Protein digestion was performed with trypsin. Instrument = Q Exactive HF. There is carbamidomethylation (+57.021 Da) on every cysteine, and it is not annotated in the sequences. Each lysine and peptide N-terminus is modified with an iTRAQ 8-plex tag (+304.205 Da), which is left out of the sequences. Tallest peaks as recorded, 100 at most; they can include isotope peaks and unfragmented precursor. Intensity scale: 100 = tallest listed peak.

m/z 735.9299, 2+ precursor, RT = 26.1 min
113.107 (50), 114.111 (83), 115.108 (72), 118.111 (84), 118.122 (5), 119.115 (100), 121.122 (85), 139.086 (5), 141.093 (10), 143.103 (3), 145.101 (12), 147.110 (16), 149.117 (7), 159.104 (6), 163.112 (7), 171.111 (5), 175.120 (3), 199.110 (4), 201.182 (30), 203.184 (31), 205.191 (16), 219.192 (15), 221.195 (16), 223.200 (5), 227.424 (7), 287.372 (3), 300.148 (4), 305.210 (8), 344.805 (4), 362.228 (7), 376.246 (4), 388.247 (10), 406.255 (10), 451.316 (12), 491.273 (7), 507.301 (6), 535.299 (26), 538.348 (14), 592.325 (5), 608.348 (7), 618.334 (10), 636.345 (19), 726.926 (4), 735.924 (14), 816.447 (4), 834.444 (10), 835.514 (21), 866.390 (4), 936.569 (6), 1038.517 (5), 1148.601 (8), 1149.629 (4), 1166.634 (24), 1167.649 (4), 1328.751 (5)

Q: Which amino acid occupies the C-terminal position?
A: Lysine (K).

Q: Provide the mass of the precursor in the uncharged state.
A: Neutral mass = 2 × (m/z − 1.00728) = 1469.845 Da.

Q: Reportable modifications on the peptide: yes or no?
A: Modifications to report: none.

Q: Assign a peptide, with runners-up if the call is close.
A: TETPTVSK, probability 0.99

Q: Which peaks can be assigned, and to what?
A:
| m/z | ion |
|---|---|
| 113.107 | reporter |
| 114.111 | reporter |
| 115.108 | reporter |
| 118.111 | reporter |
| 118.122 | reporter |
| 119.115 | reporter |
| 121.122 | reporter |
| 305.210 | intact tag |
| 406.255 | b1 |
| 451.316 | y1 |
| 507.301 | a2 |
| 535.299 | b2 |
| 538.348 | y2 |
| 608.348 | a3 |
| 618.334 | b3-H2O |
| 636.345 | b3 |
| 726.926 | precursor-H2O^2 |
| 834.444 | b5 |
| 835.514 | y5 |
| 936.569 | y6 |

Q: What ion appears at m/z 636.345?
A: The signal at m/z 636.345 corresponds to b3, namely the first 3 residues (TET), charge 1+.

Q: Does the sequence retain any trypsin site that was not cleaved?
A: Count: 0.

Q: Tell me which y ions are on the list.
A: y1, y2, y5 and y6.

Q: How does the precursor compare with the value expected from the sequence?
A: Since the calculated m/z is 735.9348, the error works out to -6.7 ppm.